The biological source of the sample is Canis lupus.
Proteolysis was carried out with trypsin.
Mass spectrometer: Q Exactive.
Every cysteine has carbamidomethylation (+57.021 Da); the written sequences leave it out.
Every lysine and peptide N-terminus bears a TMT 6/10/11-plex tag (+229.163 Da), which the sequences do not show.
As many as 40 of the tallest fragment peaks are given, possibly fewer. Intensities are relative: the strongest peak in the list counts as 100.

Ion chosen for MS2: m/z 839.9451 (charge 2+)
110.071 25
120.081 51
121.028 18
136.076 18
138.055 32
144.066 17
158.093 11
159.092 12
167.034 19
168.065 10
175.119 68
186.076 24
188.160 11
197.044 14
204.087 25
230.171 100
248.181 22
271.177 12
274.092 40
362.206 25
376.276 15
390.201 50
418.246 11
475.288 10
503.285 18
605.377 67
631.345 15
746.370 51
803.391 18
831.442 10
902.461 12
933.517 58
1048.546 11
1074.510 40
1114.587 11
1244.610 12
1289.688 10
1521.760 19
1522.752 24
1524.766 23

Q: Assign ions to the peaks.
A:
mz,ion
120.081,F immonium
158.093,y1-NH3
175.119,y1
230.171,cleaved tag
271.177,y2-NH3
362.206,a1
390.201,b1
418.246,y3-NH3
475.288,a2
503.285,b2
605.377,y5
631.345,b3
746.370,b4
803.391,b5
902.461,b6
933.517,y9
1048.546,y10
1074.510,b8
1244.610,b10
1289.688,y12

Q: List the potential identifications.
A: CLQDGVGDVAFLR
Probability: 99%

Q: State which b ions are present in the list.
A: b1, b2, b3, b4, b5, b6, b8 and b10.